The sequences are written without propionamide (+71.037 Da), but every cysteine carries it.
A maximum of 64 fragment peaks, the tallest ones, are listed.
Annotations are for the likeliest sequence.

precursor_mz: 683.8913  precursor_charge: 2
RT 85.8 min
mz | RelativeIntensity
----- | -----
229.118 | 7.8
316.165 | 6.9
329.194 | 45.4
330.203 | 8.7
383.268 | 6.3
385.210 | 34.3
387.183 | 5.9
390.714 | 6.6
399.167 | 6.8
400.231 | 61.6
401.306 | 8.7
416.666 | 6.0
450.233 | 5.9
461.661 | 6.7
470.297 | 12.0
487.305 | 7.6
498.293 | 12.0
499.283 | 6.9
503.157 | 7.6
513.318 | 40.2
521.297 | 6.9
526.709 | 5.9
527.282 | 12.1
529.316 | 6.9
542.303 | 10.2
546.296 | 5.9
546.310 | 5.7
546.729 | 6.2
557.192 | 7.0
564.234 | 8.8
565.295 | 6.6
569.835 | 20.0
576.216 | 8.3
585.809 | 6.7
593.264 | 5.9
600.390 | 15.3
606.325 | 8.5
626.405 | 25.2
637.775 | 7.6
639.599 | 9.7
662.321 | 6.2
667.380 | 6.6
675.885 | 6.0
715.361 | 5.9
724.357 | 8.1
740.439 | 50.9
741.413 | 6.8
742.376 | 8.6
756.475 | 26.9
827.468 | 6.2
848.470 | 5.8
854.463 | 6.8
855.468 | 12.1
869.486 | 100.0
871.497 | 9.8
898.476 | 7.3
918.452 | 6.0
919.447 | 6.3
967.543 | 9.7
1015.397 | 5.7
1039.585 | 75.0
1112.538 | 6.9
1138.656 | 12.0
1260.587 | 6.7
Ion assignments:
329.194	y3+
400.231	y4+
513.318	y5+
626.405	y6+
740.439	y7+
869.486	y8+
1039.585	y10+
1138.656	y11+
569.835	y11++
229.118	b2+
385.210	b4+
498.293	b5+
854.463	b8+
967.543	b9+
724.357	b7-NH3+
470.297	a5+
383.268	int(LVGI)
Putative peptide: DLVGIENLIAPGR [99%]
Molecular formula: C60H103N17O19; Monoisotopic mass: 1365.7616 Da; Precursor error: +4.7 ppm; Bond coverage: 9 of 12; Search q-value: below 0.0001

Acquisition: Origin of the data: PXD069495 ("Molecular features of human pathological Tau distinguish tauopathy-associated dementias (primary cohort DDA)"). Organism: Homo sapiens. Sample details: material: cerebral cortex; clinical group: chronic traumatic encephalopathy; extract: sarkosyl-insoluble fraction. Digestion: trypsin. Acquired on timsTOF Pro.